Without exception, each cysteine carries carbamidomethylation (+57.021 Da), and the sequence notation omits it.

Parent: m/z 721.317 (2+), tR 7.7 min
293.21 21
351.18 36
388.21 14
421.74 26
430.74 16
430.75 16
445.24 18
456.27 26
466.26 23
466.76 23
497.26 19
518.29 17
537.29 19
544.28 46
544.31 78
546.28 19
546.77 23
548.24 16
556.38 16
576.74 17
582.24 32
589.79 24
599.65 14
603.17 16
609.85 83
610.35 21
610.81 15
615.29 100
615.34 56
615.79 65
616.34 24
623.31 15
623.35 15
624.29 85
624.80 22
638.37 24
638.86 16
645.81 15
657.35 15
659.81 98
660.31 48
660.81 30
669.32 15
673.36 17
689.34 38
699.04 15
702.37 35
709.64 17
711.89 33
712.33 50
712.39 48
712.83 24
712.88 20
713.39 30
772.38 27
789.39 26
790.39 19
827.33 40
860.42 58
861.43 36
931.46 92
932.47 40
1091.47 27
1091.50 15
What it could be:
- SRSNVASSAACSSAS (near certain)
Elemental formula: C53H92N20O25S | Monoisotopic mass: 1440.6263 Da | Backbone bonds with an ion: 8 of 14 | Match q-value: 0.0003 | Protein: Alpha-internexin (INA, Q16352) | Position in protein: 44-58 | Measured neutral mass: 1440.619 Da
Ion assignments: 351.18 (y4), 582.24 (y6), 827.33 (y9), 445.24 (b4), 544.31 (b5), 615.29 (b6), 702.37 (b7), 789.39 (b8), 860.42 (b9), 931.46 (b10), 1091.47 (b11), 772.38 (b8-NH3), 712.33 (precursor-H2O++), 861.43 (b9 isotope), 932.47 (b10 isotope)

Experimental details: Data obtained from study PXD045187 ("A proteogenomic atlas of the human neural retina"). Species of origin: Homo sapiens. Recorded for this sample: material: neural retina; clinical group: healthy (no visual impairment). The enzyme used for digestion was chymotrypsin. Measurements were performed with timsTOF Pro 2 as the instrument. Fragment masses are of low resolution, good to about 0.5 m/z.